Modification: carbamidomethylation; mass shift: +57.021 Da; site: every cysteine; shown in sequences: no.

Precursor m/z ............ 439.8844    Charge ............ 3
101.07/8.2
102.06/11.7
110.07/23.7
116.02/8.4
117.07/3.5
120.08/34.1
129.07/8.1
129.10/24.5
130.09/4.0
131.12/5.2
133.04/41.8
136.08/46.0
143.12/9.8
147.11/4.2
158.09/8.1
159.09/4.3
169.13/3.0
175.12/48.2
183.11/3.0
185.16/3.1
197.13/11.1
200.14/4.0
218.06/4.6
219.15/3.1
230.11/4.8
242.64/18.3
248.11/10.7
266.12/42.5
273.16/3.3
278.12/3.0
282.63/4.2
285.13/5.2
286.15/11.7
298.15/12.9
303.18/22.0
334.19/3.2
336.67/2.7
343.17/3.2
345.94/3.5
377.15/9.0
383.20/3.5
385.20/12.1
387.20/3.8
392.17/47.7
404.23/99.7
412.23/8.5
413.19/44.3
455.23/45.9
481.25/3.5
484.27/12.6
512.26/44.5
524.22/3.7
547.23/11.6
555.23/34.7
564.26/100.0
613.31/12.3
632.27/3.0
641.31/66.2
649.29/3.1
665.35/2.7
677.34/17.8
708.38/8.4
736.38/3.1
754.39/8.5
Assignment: GAHFVELCTQR
Chance of being right: 0.99
Formula: C56H88N18O17S
Mass error: +1.4 ppm
Explained intensity: 66%
Matched peaks:
101.07/8.2 a2
102.06/11.7 immonium E
110.07/23.7 immonium H
116.02/8.4 unassigned
117.07/3.5 unassigned
120.08/34.1 immonium F
129.07/8.1 b2
129.10/24.5 unassigned
130.09/4.0 unassigned
131.12/5.2 unassigned
133.04/41.8 immonium C(cam)
136.08/46.0 unassigned
143.12/9.8 unassigned
147.11/4.2 unassigned
158.09/8.1 y1-NH3
159.09/4.3 unassigned
169.13/3.0 unassigned
175.12/48.2 y1
183.11/3.0 unassigned
185.16/3.1 unassigned
197.13/11.1 unassigned
200.14/4.0 unassigned
218.06/4.6 unassigned
219.15/3.1 unassigned
230.11/4.8 int(TQ)
242.64/18.3 unassigned
248.11/10.7 b3-H2O
266.12/42.5 b3
273.16/3.3 unassigned
278.12/3.0 unassigned
282.63/4.2 y4 2+
285.13/5.2 int(HF)
286.15/11.7 y2-NH3
298.15/12.9 unassigned
303.18/22.0 y2
334.19/3.2 unassigned
336.67/2.7 unassigned
343.17/3.2 unassigned
345.94/3.5 unassigned
377.15/9.0 unassigned
383.20/3.5 unassigned
385.20/12.1 a4
387.20/3.8 y3-NH3
392.17/47.7 unassigned
404.23/99.7 y3
412.23/8.5 unassigned
413.19/44.3 b4
455.23/45.9 unassigned
481.25/3.5 unassigned
484.27/12.6 a5
512.26/44.5 b5
524.22/3.7 unassigned
547.23/11.6 y4-NH3
555.23/34.7 unassigned
564.26/100.0 y4
613.31/12.3 a6
632.27/3.0 unassigned
641.31/66.2 b6
649.29/3.1 unassigned
665.35/2.7 unassigned
677.34/17.8 y5
708.38/8.4 unassigned
736.38/3.1 b7-H2O
754.39/8.5 b7

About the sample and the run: The sample material stems from Verticillium dahliae JR2. The sample: strain: JR2; material: mycelium; medium: simulated xylem medium; time: 2 days; extract: GFP pull-down eluate. The enzyme used for digestion was trypsin. The measurements were made on Q Exactive HF. Peaks come from MaxQuant's processed lists, in which most multiply charged fragments are given as 1+.